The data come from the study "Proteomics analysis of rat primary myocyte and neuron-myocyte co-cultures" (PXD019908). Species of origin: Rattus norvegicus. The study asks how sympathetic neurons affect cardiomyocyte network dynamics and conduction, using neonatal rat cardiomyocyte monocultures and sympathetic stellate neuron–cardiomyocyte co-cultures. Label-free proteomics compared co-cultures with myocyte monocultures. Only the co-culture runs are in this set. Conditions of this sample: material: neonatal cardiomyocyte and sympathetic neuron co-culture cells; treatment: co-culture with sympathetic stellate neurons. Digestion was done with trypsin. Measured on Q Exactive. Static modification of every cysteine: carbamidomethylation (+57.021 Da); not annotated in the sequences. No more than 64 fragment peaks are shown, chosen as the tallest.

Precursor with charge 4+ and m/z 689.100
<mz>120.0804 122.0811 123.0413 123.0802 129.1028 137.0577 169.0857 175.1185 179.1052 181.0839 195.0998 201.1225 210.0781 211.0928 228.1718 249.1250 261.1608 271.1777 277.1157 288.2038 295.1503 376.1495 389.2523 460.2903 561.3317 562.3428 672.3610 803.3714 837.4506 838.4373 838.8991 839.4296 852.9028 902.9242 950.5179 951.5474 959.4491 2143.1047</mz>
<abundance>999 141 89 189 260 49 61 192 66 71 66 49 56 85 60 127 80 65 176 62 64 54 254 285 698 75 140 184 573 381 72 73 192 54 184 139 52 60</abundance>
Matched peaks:
- 120.0804: imm. F
- 175.1185: y1
- 201.1225: int TV
- 228.1718: b2
- 261.1608: int LF
- 271.1777: y2-NH3
- 288.2038: y2
- 389.2523: y3
- 460.2903: y4
- 561.3317: y5
- 672.3610: y6-H2O
- 803.3714: b14²⁺
- 837.4506: y7
- 852.9028: b15²⁺
- 950.5179: y8
- 959.4491: b8
Putative peptide: VKEDEDDKTVM[+15.9949]DLAVVLFETATLR 0.90
Modifications: oxidation on M11 | Elemental formula: C119H197N29O43S | Bonds covered: 11 of 23 | Source protein: Endoplasmin (Hsp90b1, Q66HD0) | Species: Rattus norvegicus | Residues whose order the peaks leave open: V1-K2, E3-K8, T9-A14, F18-E19